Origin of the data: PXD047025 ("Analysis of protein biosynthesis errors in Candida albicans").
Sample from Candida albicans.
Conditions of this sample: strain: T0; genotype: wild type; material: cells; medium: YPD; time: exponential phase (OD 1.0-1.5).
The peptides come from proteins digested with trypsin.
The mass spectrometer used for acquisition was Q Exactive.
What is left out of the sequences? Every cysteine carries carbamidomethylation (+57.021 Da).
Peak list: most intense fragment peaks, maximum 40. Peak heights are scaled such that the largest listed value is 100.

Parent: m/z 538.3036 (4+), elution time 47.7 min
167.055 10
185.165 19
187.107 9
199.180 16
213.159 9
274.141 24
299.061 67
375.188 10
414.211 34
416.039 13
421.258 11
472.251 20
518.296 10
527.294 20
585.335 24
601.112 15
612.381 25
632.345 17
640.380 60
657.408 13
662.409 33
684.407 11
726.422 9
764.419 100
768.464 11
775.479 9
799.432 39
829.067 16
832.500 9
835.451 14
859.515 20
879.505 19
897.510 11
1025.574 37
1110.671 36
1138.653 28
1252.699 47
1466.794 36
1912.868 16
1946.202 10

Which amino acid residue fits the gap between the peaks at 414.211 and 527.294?
The step is 113.083; leucine or isoleucine (L/I) has residue mass 113.084 and matches it.

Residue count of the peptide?
Number of residues: 20.

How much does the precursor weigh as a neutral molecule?
Neutral mass = 4 × (m/z − 1.00728) = 2149.185 Da.

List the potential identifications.
RAGELLKEAGINVDVLHTSK (prob. 99%)

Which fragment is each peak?
* 472.251 = y4
* 585.335 = y5
* 684.407 = y6
* 799.432 = y7
* 414.211 = b4
* 527.294 = b5
* 640.380 = b6
* 768.464 = b7
* 897.510 = b8
* 1025.574 = b10
* 1138.653 = b11
* 1252.699 = b12
* 1466.794 = b14
* 879.505 = b8-H2O
* 612.381 = a6
* 185.165 = int. VL-CO
* 213.159 = int. VL